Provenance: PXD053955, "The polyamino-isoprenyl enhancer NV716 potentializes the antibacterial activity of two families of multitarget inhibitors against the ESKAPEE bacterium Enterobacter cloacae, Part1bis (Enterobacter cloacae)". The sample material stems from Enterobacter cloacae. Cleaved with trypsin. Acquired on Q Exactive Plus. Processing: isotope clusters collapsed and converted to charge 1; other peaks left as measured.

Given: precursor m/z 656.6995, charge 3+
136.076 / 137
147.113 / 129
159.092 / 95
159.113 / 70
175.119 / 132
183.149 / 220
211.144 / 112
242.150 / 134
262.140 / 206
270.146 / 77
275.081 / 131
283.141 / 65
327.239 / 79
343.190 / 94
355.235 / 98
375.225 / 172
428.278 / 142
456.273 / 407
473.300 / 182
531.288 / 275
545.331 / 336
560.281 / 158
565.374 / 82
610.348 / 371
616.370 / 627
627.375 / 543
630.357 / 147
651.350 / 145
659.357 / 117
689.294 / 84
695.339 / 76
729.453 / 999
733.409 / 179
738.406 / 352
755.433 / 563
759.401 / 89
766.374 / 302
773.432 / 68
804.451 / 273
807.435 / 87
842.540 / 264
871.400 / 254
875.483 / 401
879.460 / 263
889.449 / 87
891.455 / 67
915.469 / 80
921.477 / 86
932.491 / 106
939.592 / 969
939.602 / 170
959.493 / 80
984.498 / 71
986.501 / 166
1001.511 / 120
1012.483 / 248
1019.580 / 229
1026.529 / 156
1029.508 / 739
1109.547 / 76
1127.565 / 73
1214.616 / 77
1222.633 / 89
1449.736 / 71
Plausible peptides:
1) RWIK(+43.01)QC(+57.02)NPLLAGLLDK: 90%
PTMs: carbamylation on K4 and carbamidomethylation on C6
Monoisotopic mass: 1967.0775 Da
Matched intensity: 63%
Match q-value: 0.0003
Observed mass: 1967.077 Da
Order not shown by the fragments: R1-W2, G12-L13
Marked peaks:
729.453,y7
939.592,y9
1029.508,b7
616.370,y6
755.433,b5
627.375,b4
456.273,b3
610.348,b4-NH3
738.406,b5-NH3
545.331,y5
804.451,y14-H2O++
842.540,y8
1012.483,b7-NH3
183.149,internal PL-CO
262.140,y2
375.225,y3
428.278,a3
242.150,internal LAG
275.081,internal C(+57.02)N
147.113,y1
1001.511,a7
211.144,internal PL
355.235,internal LLAG
159.092,imm. W
343.190,b2
565.374,internal PLLAGL
915.469,b6